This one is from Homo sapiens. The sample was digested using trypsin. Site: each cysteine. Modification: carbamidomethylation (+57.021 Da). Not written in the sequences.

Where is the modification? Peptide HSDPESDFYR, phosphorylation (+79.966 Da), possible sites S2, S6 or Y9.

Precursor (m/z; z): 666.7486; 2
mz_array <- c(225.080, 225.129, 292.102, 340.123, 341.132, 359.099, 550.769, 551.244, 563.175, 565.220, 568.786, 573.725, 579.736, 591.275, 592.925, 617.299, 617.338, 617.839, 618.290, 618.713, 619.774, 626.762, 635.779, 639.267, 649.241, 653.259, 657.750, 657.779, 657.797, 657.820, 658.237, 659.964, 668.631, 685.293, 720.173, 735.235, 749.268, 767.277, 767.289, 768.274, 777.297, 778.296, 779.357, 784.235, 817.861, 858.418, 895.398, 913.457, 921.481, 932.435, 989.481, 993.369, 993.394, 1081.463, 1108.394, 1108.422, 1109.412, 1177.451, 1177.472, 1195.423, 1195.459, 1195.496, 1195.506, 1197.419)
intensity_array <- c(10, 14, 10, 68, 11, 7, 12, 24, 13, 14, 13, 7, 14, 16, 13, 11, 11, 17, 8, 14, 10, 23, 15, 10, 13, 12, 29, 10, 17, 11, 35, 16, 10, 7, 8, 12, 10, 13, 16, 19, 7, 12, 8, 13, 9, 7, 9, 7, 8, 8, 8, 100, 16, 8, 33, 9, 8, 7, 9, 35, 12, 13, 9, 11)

When tested against y3+ at 565.220, b6+ at 653.259 and b7+ at 768.274, the placement at Y9 holds and the placement at S6 does not. Fits Y9, not S2: b3+ at 340.123, y7+ at 993.369 and y8+ at 1108.394. Position of the modification: Y9. Written out: HSDPESDFY[+79.9663]R.

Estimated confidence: 99%
Explained peaks:
340.12 b3+
565.22 y3+
653.26 b6+
657.75 precursor-H2O++
658.24 precursor-NH3++
749.27 y5-H2O+
767.28 y5+
768.27 b7+
993.37 y7+
1108.39 y8+
1195.42 y9+